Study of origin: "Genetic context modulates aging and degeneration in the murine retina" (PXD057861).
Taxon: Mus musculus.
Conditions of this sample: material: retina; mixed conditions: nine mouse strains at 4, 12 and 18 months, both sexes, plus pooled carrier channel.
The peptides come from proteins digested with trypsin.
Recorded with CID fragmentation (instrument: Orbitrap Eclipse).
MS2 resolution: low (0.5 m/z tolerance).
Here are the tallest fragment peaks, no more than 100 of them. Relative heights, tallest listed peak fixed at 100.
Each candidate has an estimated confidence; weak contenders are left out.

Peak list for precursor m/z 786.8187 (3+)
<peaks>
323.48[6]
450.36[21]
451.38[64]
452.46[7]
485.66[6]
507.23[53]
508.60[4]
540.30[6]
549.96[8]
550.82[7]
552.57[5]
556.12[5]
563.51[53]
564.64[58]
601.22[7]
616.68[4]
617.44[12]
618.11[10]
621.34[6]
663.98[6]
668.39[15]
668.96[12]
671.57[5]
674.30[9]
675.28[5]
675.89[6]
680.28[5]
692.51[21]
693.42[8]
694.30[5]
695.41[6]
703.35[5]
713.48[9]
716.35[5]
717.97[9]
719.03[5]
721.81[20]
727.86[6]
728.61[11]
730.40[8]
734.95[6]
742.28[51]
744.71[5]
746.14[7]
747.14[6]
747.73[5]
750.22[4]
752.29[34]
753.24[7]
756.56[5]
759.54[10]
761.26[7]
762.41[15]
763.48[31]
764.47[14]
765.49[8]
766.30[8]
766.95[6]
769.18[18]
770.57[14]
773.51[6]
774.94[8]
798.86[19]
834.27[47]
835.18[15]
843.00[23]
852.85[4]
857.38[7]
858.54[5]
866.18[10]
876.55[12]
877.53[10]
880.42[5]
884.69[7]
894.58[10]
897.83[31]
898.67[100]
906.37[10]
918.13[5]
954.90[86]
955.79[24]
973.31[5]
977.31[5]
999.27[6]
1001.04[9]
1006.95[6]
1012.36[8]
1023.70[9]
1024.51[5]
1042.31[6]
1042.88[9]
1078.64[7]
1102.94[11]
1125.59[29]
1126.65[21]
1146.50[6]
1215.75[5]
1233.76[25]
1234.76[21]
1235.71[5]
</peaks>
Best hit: (+304.21)-NTIEHLLPLFLAQLK(+304.21)
ID confidence: secure
Mods: a TMTpro tag on the N-terminus and a TMTpro tag on K15
Theoretical neutral mass: 2357.4332 Da
Mass error: +0.5 ppm
Matched intensity: 47%
Measured neutral mass: 2357.434 Da
Peptide ends: one end was not made by the enzyme
Fragment ions:
mz,ion
450.36,b5++
451.38,y1
452.46,y1 M+1
507.23,b6++
563.51,b7++
617.44,y8++
668.39,b9++
692.51,y3
693.42,y3 M+1
742.28,b10++
762.41,b4
763.48,y4
764.47,y4 M+1
798.86,y11++ or b11++
834.27,b12++
876.55,y5
897.83,b13++
954.90,b14++
1023.70,y6
1024.51,y6 M+1
1125.59,b7
1126.65,b7 M+1
1233.76,y8
1234.76,y8 M+1